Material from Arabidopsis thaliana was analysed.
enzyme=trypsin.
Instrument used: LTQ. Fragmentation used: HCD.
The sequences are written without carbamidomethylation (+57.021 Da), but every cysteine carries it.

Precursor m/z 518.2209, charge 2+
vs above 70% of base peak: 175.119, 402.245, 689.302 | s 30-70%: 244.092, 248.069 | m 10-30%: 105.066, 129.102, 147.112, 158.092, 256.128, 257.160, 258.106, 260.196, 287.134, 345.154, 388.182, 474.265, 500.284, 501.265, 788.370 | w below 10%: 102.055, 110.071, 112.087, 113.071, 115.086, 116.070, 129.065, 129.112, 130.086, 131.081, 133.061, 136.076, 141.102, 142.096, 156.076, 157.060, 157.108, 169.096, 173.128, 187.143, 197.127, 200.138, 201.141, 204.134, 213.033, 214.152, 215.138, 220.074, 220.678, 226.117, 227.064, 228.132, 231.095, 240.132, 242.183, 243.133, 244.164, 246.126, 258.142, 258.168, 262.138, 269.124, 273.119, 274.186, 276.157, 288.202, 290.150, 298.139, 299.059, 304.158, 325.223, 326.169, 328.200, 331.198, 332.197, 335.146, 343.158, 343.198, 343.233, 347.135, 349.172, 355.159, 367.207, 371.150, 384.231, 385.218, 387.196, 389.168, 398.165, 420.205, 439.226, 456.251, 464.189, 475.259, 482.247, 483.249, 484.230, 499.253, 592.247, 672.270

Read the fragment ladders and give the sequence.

Neutral precursor mass: 1034.427 Da, from m/z 518.2209 at charge 2+.

From a start of water plus a proton (19.018), the y ions read from the C-terminal end:
y1 175.119: +156.101 = R
y2 335.146: +160.027 = C(+57.02)
y3 464.189: +129.043 = E
y4 592.247: +128.058 = Q
y5 689.302: +97.055 = P
y6 788.370: +99.068 = V
Beyond the last y ion, up to the whole peptide (MH+): 247.06 = a gap, perhaps C(+57.02) + S

b series from the N-terminal end, starting value H+ (1.007):
b2 248.069: +247.062 = a gap, perhaps C(+57.02) + S
b3 347.135: +99.066 = V

Putting the steps together: (247.062 Da)VPQECR. This is not a full sequence.

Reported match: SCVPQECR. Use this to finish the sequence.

SC[+57.0215] accounts for the 247.062 gap (calc. 247.063).
Whole peptide: calculated 1034.427 Da, measured 1034.427.

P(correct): 0.99
Interpreted peaks:
- immonium E, 102.055
- immonium R-NH3, 112.087
- immonium R, 129.112
- y1-H2O+, 157.108
- y1-NH3+, 158.092
- y1+, 175.119
- a2+, 220.074
- b2+, 248.069
- y2+, 335.146
- y5++, 345.154
- b3+, 347.135
- int(PQE), 355.159
- y3+, 464.189
- y4+, 592.247
- y5-NH3+, 672.270
- y5+, 689.302
- y6+, 788.370